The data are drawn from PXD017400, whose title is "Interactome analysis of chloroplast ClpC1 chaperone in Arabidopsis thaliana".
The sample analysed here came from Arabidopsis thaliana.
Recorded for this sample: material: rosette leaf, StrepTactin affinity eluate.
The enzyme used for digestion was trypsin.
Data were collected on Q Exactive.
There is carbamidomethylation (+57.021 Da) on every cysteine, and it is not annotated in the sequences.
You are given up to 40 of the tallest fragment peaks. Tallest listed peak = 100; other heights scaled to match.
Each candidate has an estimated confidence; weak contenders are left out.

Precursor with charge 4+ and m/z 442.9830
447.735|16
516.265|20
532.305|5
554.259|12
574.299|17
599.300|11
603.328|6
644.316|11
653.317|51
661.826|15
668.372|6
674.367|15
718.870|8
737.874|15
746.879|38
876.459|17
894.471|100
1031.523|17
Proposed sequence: IYGLQYHPEVTHSPK
Chance of being right: 90%
PTMs: none
Formula: C82H121N21O23
Calculated mass: 1767.8944 Da
Error: +4.8 ppm
Explained intensity: 78%
Backbone bonds with an ion: 5 of 14
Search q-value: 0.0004
Fragment assignments: 447.74 is y8++; 516.27 is y9++; 653.32 is y11-NH3++; 661.83 is y11++; 668.37 is y6+; 737.87 is y13-H2O++; 746.88 is y13++; 876.46 is y8-H2O+; 894.47 is y8+; 1031.52 is y9+